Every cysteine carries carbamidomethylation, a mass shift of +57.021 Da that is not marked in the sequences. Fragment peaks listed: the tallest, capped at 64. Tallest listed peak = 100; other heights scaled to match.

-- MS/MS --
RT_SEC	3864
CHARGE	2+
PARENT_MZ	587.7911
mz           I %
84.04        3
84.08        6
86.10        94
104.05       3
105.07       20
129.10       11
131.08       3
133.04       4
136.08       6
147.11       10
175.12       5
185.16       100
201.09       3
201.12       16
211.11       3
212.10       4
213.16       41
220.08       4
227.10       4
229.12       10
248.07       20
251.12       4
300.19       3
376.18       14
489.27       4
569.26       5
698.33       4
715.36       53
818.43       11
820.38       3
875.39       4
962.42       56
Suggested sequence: LVSCPEINDK
Est. probability: 0.99
Mods: only the fixed ones
Mass error: -2.0 ppm
Bonds covered: 6 of 9
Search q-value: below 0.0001
Protein match: Long-chain-fatty-acid--CoA ligase (ACS1, B8BRF3)
Peak annotations: 185.16 -> a2+, 86.10 -> imm L/I, 962.42 -> y8+, 715.36 -> y6+, 213.16 -> b2+, 248.07 -> internal SC, 376.18 -> y3+, 129.10 -> y1-H2O+, 147.11 -> y1+, 84.08 -> imm K-NH3, 569.26 -> internal PEIND, 220.08 -> internal SC-CO, 698.33 -> y6-NH3+, 489.27 -> y4+, 227.10 -> internal PE, 133.04 -> imm C(cam), 875.39 -> y7+, 300.19 -> b3+, 84.04 -> imm E-H2O

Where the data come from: Recorded for this sample: organism: Thalassiosira pseudonana; strain: CCMP1335; material: whole cells; treatment: zinc added (no cobalt); time: log phase; medium: EDTA-buffered trace metal seawater medium. Protease used: trypsin. The peptides were measured on Q Exactive.